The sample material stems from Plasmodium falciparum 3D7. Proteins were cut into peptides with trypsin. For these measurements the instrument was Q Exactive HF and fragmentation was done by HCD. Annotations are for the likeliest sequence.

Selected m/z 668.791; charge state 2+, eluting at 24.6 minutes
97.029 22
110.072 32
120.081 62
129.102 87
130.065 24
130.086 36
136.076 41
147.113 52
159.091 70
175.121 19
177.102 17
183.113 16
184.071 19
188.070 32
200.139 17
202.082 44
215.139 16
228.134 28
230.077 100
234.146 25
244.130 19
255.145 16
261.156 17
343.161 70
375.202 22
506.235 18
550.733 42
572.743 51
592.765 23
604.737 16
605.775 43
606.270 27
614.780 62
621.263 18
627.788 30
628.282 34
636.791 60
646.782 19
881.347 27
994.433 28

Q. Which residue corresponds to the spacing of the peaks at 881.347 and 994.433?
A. A gap of 113.086 fits leucine or isoleucine (L/I), residue mass 113.084.

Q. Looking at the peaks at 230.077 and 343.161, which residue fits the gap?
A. A difference of 113.084 is observed; it matches leucine or isoleucine (L/I), residue mass 113.084.

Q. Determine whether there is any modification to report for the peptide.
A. No, none to report.

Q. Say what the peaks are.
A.
y1 +K: 147.113
y2 +N: 261.156
y3 +N: 375.202
y4 +M: 506.235
y5 +D: 621.263
y7 +ME: 881.347
y8 +L: 994.433
b2 +ND: 230.077
b3 +I: 343.161
y1-H2O: 129.102
y1-NH3: 130.086
y2-NH3: 244.130
a2: 202.082

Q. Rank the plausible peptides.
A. NDILMEDMNNK [good]

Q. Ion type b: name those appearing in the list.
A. b2 and b3.

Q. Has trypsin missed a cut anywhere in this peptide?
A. No missed cleavages.